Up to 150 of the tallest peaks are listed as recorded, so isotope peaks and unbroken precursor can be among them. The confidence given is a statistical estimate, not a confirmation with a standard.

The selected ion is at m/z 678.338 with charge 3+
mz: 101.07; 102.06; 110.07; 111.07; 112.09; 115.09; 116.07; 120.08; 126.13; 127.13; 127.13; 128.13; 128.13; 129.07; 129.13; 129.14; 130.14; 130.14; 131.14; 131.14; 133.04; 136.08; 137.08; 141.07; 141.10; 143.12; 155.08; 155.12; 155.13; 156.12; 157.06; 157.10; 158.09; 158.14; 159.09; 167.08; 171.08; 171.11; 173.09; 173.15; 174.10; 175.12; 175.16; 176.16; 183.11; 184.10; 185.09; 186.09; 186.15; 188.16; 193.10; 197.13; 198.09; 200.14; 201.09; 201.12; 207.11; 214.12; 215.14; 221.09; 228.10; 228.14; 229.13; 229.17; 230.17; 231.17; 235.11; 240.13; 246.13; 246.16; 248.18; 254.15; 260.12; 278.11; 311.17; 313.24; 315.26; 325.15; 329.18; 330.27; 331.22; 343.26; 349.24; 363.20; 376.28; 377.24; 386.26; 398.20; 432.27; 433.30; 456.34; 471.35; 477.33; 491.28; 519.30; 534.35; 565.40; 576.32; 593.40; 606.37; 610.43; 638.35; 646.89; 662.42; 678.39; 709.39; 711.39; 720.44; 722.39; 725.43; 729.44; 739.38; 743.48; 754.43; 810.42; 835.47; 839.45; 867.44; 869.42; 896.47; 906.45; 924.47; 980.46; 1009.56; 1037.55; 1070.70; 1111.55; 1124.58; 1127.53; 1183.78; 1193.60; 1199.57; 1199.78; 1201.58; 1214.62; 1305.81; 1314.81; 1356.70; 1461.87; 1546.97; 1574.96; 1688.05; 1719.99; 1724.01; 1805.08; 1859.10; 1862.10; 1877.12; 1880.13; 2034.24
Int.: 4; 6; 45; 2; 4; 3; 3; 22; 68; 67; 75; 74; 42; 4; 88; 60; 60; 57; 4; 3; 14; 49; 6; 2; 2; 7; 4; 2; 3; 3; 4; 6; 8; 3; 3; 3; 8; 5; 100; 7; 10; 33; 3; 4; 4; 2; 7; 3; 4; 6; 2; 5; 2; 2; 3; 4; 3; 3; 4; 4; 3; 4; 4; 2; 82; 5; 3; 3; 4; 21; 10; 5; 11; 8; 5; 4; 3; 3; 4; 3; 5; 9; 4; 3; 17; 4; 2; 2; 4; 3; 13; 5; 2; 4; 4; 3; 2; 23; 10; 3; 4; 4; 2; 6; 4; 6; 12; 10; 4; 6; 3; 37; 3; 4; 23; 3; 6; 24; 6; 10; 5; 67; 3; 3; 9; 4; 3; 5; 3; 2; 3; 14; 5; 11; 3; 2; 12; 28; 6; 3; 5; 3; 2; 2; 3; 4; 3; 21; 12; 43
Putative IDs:
- [TMT6plex]-TTSGYAGGLSSAYGGLTSPG [0.99]
PTMs: a TMT 6/10/11-plex tag on the N-terminus; Monoisotopic mass: 2031.9952 Da; Matched intensity: 62%; Backbone bonds with an ion: 12 of 19; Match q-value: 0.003; Protein match: Keratin, type II cytoskeletal 8 (KRT8, P05787); Location: 415-434; Organism: Homo sapiens; Specificity: one end was not made by the enzyme; Residues whose order the peaks leave open: S11-T17, P19-G20
Matched peaks: 173.09 [y2]; 129.13 [reporter ion]; 230.17 [cleaved tag]; 127.13 [reporter ion]; 128.13 [reporter ion]; 126.13 [reporter ion]; 127.13 [reporter ion]; 924.47 [b8]; 130.14 [reporter ion]; 129.14 [reporter ion]; 130.14 [reporter ion]; 136.08 [imm. Y]; 128.13 [reporter ion]; 739.38 [b5]; 867.44 [b7]; 810.42 [b6]; 576.32 [b4]; 711.39 [a5]; 260.12 [y3]; 174.10 [y2 iso1]; 896.47 [a8]; 1037.55 [b9]; 278.11 [internal YGG]; 839.45 [a7]; 137.08 [imm. Y iso1]; 231.17 [cleaved tag iso1]; 1124.58 [b10]; 331.22 [b1]; 906.45 [b8-H2O]; 228.14 [internal GGL]; 432.27 [b2]; 519.30 [b3]; 155.08 [y2-H2O]; 131.14 [reporter ion]; 186.09 [internal AGG]; 1009.56 [a9]; 1193.60 [b11-H2O]; 131.14 [reporter ion]

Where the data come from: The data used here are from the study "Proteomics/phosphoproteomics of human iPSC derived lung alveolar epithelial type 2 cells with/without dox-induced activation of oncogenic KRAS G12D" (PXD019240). Species: Homo sapiens. Conditions of this sample: strain: iPSC line with NKX2-1 GFP and SFTPC tdTomato reporters; material: iPSC-derived alveolar epithelial type 2 cells; genotype: doxycycline-inducible KRAS G12D in AAVS1; extract: whole proteome; tmt mix: doxycycline vs vehicle. The protease used was trypsin. The spectra were recorded on Q Exactive HF-X. Charge deconvolution was applied to those fragments whose charge was readable.